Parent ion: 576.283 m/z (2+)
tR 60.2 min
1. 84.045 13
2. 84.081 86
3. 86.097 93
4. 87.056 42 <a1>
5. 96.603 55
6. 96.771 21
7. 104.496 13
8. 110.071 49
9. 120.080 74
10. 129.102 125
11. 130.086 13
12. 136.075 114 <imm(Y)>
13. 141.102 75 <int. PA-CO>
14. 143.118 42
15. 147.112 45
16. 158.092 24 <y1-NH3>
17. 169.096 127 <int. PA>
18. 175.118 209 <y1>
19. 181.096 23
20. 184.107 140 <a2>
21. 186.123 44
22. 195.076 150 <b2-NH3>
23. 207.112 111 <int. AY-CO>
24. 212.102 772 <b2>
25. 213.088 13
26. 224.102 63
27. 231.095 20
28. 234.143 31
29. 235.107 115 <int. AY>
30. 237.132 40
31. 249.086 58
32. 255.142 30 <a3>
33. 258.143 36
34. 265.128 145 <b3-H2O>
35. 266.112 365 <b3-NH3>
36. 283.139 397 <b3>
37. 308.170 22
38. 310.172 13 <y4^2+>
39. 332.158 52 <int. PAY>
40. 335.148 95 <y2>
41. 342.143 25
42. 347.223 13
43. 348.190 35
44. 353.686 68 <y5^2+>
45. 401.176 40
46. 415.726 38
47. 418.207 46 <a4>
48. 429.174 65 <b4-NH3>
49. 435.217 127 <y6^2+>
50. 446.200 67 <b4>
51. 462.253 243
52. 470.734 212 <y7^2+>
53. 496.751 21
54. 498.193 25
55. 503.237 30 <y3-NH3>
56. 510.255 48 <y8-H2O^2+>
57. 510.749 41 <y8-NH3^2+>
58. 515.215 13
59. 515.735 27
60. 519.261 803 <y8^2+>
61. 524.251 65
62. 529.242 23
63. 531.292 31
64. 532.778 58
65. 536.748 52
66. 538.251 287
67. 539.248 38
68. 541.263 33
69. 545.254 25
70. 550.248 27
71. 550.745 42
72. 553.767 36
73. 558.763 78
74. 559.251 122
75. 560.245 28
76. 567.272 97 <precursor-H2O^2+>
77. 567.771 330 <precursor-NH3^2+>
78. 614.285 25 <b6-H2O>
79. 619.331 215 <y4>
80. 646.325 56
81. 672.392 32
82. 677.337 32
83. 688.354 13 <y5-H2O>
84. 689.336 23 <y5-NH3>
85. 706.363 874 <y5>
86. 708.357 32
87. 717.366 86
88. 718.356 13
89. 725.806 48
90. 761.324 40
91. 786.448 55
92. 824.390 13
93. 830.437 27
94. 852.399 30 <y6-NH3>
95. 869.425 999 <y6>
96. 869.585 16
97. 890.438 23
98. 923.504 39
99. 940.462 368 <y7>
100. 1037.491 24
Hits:
#1 NPAYSVK(cam)C(cam)R (75%)
Observed mass: 1150.551 Da

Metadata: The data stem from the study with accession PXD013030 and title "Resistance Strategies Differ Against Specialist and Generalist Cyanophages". Digestion protease: trypsin. MS instrument: Q Exactive | fragmentation: HCD.